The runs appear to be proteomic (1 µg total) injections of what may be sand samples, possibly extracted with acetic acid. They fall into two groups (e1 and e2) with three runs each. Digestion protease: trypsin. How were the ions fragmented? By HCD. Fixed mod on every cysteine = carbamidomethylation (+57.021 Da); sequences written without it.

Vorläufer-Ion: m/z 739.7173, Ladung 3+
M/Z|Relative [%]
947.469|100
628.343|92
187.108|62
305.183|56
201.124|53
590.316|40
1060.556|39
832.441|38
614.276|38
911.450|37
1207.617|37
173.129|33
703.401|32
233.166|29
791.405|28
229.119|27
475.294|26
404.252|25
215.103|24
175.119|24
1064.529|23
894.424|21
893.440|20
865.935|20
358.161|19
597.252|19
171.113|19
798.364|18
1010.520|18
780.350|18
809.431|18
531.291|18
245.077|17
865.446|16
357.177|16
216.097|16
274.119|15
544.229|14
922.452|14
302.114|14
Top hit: VAEENAPSIVFIDEIDAVGTK (near certain)
Chemical formula: C98H157N23O35
Error: +4.0 ppm
Share of listed intensity explained: 61%
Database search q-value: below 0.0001
Residues whose order the peaks leave open: V1-A2, E3-A6, P7-S8, D16-A17, G19-K21
Matched peaks: 171.113 -> b2 | 173.129 -> int. SI-CO | 201.124 -> int. SI | 229.119 -> int. ID | 245.077 -> int. DE | 305.183 -> y3 | 358.161 -> int. IDE | 404.252 -> y4 | 590.316 -> y6 | 597.252 -> b6-NH3 | 614.276 -> b6 | 703.401 -> y7 | 780.350 -> b8-H2O | 798.364 -> b8 | 832.441 -> y8 | 893.440 -> b9-H2O | 894.424 -> b9-NH3 | 911.450 -> b9 | 947.469 -> y9 | 1010.520 -> b10 | 1060.556 -> y10 | 1207.617 -> y11